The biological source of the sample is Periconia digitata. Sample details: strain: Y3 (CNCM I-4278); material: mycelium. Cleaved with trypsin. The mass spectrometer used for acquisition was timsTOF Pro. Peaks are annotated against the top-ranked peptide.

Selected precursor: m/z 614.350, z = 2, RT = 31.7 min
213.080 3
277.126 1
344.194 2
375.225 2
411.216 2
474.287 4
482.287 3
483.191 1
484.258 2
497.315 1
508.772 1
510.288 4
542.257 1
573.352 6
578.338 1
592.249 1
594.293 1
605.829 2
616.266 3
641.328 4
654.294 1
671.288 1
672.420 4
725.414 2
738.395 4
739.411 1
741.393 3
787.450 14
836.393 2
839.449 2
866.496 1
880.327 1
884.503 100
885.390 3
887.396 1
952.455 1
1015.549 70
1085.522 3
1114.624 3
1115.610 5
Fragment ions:
375.225	y3
474.287	y4
573.352	y5
672.420	y6
787.450	y7
884.503	y8
1015.549	y9
1114.624	y10
344.194	b3
866.496	y8-H2O
605.829	parent-NH3++
510.288	int. PDVVV
Match: IVMPDVVVVEK
Match confidence: confident
Modifications: none
Formula: C56H98N12O16S
Monoisotopic mass: 1226.6944 Da
Matched intensity: 78%
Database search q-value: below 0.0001
Protein: Deoxyuridine 5'-triphosphate nucleotidohydrolase (PDIGIT_LOCUS5167, A0A9W4XHS9)
Residues: 187-197
Observed mass: 1226.685 Da
Order taken from the database: V9-K11